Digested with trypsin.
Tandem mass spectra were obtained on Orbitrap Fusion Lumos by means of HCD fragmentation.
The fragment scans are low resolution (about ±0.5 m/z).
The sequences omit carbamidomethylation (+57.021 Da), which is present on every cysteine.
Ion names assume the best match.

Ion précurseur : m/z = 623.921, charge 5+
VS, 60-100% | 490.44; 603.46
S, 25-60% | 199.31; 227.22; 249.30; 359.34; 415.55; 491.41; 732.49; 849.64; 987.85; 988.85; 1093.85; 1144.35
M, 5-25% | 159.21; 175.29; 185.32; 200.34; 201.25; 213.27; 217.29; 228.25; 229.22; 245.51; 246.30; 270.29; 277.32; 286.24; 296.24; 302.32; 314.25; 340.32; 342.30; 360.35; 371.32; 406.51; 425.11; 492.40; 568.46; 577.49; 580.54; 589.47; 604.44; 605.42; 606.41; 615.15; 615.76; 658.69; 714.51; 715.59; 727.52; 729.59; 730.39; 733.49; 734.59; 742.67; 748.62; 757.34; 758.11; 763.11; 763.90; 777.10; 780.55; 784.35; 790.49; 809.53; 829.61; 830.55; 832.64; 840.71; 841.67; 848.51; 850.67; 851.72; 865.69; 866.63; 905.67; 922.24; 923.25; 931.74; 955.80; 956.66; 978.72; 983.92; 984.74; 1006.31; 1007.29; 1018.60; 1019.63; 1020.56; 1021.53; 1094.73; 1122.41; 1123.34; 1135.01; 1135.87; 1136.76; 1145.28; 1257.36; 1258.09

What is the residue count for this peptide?
It contains 26 residues.

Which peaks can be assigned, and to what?
175.29 y1 +R; 246.30 y2 +A; 359.34 y3 +L; 490.44 y4 +M; 603.46 y5 +I; 302.32 y5++; 732.49 y6 +E; 829.61 y7 +P; 415.55 y7++; 277.32 b2 +LY; 865.69 b14++; 922.24 b15++ +I; 987.85 b16++ +M; 1093.85 b18++ +PD; 1144.35 b19++ +T; 1257.36 b21++ +PE; 229.22 y2-NH3; 342.30 y3-NH3; 714.51 y6-H2O; 978.72 b16-H2O++; 249.30 a2; 159.21 imm W; 491.41 y4 M+1; 604.44 y5 M+1; 733.49 y6 M+1

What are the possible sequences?
1. LYTEAWDKDKTQIHIMPDTPEIMLAR | firm, 99%

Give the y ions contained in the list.
y1, y2, y3, y4, y5, y6 and y7.

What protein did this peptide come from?
Nebulin (NEB, P20929), residues 2965 to 2990.

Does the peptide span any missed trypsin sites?
2 missed: after K8 and K10.